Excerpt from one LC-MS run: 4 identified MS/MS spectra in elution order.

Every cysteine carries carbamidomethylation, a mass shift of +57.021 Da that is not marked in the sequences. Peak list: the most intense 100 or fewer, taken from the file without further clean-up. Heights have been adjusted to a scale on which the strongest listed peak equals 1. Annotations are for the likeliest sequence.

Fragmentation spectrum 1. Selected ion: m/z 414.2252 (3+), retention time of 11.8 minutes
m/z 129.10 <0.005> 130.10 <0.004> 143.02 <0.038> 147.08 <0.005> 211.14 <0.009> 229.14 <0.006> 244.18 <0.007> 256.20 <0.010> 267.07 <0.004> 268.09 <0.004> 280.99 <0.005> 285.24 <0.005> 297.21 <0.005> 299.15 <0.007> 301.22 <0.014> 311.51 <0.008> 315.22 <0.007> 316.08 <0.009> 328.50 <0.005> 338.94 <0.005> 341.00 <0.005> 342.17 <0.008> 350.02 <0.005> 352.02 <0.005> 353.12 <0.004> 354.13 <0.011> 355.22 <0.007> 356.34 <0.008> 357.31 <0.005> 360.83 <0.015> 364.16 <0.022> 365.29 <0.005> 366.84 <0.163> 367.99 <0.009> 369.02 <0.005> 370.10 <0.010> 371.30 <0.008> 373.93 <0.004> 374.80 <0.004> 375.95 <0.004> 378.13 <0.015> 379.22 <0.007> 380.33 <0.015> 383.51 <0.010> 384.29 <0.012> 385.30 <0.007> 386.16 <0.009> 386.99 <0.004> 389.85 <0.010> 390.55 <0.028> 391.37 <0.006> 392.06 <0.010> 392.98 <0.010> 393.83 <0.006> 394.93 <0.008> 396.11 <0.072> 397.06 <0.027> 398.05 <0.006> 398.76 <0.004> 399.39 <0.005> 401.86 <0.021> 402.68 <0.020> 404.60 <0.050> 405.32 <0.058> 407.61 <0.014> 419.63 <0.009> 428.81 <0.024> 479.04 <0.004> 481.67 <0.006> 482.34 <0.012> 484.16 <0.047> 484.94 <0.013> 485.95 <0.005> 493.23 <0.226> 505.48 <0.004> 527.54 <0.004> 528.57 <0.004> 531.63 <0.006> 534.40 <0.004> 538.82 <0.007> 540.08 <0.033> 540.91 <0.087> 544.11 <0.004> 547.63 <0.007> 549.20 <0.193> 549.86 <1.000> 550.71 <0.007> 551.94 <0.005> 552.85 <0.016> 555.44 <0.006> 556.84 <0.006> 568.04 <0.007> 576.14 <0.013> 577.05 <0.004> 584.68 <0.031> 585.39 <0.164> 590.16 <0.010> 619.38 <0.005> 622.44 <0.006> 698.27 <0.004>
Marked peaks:
ion	m/z
b2	143.02
y6^2	364.16
y9^3	366.84
y7^2	428.81
y8^2	493.23
y9-18^2	540.91
y9^2	549.86
b6 or y10^2	585.39
Putative peptide: AAIEEAHK[Label:13C(6)15N(2)]NNK[Label:13C(6)15N(2)] (prob. 0.99)
PTMs: a heavy SILAC label on K8 and a heavy SILAC label on K11
Species: Staphylococcus aureus
Observed mass: 1239.654 Da

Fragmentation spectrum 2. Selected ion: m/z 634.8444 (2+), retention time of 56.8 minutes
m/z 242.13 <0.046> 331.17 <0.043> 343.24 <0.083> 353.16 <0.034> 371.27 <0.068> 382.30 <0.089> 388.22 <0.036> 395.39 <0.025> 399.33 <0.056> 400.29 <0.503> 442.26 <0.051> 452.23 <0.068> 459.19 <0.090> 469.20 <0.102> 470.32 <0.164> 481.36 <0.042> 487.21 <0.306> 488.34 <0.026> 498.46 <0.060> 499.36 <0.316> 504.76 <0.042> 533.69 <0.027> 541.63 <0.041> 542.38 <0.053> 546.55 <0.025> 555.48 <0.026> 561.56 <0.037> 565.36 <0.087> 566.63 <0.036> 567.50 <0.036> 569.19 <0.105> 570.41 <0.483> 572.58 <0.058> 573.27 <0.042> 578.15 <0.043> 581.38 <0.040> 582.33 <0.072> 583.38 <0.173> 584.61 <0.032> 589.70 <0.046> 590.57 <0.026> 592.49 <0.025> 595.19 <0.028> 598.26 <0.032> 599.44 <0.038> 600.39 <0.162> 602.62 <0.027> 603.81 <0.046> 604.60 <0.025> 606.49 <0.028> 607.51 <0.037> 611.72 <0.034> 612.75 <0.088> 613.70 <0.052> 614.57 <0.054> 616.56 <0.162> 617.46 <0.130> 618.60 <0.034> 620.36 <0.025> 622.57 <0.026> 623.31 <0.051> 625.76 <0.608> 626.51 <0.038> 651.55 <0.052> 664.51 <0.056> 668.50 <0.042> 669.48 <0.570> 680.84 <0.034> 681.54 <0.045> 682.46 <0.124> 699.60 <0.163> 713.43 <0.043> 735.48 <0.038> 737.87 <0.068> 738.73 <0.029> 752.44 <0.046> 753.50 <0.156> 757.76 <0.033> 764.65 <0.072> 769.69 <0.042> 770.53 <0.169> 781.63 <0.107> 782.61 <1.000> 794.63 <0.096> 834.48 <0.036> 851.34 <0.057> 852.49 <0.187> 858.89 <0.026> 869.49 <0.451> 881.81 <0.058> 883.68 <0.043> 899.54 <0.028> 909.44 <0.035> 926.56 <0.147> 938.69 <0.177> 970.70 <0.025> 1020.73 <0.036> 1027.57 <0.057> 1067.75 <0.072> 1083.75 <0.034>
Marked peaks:
ion	m/z
y2	242.13
b3	331.17
y3	343.24
b4-17	371.27
y4-18	382.30
b4	388.22
y4	400.29
b5-18	469.20
b5-17	470.32
y5-18	481.36
b5	487.21
b5+i	488.34
y5	499.36
y6	570.41
b6-18	582.33
b6-17	583.38
b6	600.39
prec-18^2	625.76
y7-18	651.55
y7	669.48
b7-17	682.46
b8-18	752.44
b8-17	753.50
b8	770.53
y8	782.61
b9-17	852.49
b9	869.49
b10	926.56
y10	938.69
b11	1027.57
Putative peptide: SNEGVIVAVGTGR[Label:13C(6)15N(4)] (prob. 0.99)
PTMs: a heavy SILAC label on R13
Species: Staphylococcus aureus
Observed mass: 1267.674 Da

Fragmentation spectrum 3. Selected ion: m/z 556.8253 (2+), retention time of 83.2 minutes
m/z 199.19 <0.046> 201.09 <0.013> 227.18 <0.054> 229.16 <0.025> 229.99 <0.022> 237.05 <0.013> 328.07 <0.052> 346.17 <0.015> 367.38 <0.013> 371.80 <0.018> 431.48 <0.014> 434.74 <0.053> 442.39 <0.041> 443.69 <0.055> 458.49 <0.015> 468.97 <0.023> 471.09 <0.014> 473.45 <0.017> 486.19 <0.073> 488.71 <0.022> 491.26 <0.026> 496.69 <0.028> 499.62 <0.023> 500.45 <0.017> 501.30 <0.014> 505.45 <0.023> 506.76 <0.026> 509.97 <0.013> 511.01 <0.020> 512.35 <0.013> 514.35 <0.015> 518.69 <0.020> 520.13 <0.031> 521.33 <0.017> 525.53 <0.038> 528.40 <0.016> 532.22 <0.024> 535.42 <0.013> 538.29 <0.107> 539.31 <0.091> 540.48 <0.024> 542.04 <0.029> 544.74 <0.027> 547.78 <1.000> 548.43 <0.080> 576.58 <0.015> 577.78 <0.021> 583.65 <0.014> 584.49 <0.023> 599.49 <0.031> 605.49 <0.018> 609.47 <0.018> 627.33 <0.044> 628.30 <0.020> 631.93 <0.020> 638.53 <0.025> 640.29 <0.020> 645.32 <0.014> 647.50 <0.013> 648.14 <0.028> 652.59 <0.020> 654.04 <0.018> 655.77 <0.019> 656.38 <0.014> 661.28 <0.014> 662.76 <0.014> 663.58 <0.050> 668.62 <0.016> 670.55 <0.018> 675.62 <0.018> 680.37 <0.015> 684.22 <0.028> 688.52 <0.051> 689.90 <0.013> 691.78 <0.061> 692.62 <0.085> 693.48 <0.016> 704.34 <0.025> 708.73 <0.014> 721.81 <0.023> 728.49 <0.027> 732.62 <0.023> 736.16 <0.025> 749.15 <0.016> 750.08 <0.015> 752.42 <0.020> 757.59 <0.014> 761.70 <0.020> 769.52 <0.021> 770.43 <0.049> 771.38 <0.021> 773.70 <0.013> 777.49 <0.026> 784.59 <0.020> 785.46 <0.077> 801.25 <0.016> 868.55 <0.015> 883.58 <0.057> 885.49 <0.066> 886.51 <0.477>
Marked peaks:
ion	m/z
a2	199.19
b2	227.18
y4	486.19
prec-18^2	547.78
b6	627.33
b6+i	628.30
y6	728.49
y7	785.46
y8	886.51
Putative peptide: ILTGEIPSFK[Label:13C(6)15N(2)] (prob. 0.99)
PTMs: a heavy SILAC label on K10
Species: Staphylococcus aureus
Observed mass: 1111.636 Da

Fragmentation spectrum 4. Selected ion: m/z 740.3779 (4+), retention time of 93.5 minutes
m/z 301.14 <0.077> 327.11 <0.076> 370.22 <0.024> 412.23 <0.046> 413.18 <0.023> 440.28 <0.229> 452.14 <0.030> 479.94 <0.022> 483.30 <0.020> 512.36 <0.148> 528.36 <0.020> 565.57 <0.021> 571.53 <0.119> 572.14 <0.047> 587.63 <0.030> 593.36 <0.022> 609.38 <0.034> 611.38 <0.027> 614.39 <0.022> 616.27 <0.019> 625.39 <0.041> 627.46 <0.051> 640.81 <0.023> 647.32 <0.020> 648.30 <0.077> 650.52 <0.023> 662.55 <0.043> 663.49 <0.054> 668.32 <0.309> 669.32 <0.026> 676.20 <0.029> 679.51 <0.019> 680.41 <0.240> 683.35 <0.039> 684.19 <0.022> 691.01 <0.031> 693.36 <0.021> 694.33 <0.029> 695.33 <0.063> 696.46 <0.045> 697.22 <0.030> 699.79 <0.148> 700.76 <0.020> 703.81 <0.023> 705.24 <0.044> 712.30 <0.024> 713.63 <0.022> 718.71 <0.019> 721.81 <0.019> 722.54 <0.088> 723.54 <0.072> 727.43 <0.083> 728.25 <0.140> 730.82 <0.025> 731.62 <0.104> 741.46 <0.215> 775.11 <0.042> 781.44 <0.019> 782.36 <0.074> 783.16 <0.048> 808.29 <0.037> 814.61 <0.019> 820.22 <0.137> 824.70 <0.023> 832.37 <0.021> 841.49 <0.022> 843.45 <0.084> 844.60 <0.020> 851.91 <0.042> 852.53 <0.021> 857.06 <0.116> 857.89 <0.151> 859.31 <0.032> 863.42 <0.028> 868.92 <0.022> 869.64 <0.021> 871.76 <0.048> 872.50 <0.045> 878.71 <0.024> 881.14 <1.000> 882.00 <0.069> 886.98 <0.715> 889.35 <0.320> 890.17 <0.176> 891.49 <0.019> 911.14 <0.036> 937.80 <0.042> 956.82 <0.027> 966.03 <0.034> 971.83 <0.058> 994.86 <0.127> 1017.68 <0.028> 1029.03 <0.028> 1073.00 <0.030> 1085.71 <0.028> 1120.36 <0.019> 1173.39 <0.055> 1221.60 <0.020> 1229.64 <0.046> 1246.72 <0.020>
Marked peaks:
ion	m/z
b2	301.14
b5	614.39
b17^3	668.32
b6-18	683.35
b6-18+i	684.19
b13-18^2 or b13-17^2	728.25
y21^3	820.22
y7	843.45
y7+i	844.60
y14^2	857.06
y22^3	857.89
y23^3	886.98
y9	1085.71
Putative peptide: YHSIISNSDNDPEK[Label:13C(6)15N(2)]EK[Label:13C(6)15N(2)]EIFNNLLSK[Label:13C(6)15N(2)] (prob. 0.99)
PTMs: a heavy SILAC label on K14, a heavy SILAC label on K16 and a heavy SILAC label on K25
Species: Staphylococcus aureus
Observed mass: 2957.482 Da

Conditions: Species sampled: Staphylococcus aureus subsp. aureus str. Newman. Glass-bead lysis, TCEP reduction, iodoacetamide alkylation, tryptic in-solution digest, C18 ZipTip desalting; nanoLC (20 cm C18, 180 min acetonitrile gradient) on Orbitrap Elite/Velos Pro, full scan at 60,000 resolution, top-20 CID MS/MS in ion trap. Protein digestion was performed with trypsin. The method of fragmentation was CID. Fragment tolerance: 0.5 m/z.